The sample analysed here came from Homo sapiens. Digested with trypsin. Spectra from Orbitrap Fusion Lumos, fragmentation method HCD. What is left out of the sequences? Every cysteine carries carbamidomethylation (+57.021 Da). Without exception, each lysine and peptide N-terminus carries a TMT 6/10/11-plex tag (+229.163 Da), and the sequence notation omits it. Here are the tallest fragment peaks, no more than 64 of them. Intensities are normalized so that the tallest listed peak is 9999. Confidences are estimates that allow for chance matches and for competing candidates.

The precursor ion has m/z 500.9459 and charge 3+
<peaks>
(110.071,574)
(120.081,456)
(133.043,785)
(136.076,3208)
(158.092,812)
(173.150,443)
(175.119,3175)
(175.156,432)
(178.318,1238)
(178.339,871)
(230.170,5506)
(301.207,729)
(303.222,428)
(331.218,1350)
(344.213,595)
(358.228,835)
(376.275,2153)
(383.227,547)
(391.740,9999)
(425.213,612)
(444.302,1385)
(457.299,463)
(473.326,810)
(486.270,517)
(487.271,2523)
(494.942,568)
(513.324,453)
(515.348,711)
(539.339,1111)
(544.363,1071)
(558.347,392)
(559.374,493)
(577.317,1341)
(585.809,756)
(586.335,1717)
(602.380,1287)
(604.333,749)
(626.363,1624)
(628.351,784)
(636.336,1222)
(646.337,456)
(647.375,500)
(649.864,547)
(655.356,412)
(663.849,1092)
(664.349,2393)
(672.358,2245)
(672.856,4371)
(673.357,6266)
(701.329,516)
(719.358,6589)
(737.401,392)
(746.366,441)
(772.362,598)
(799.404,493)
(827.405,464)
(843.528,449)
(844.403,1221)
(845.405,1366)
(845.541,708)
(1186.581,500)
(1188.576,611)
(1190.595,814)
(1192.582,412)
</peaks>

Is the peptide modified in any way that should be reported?
None to report.

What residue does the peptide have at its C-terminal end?
R, that is, arginine.

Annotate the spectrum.
175.12 y1 +R, 391.74 y4^2+ +YSK, 585.81 y7^2+ +LCD, 331.22 b1 +T, 444.30 b2 +L, 604.33 b3 +C, 719.36 b4 +D, 158.09 y1-NH3, 515.35 y2-NH3, 602.38 y3-NH3, 301.21 y3-H2O^2+, 383.23 y4-NH3^2+, 303.22 a1, 494.94 parent-H2O^3+, 133.04 Imm-C(cam), 136.08 Imm-Y, 230.17 intact tag

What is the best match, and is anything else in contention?
TLCDYSKR
ID confidence: very high, 98%

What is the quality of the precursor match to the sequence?
-0.9 ppm, based on a calculated m/z of 500.9463.

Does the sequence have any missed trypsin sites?
The sequence shows 1: after K7.

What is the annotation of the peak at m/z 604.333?
The identity of the m/z 604.333 peak is b3: the first 3 residues (TLC), charge 1+.

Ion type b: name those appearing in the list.
b1, b2, b3 and b4.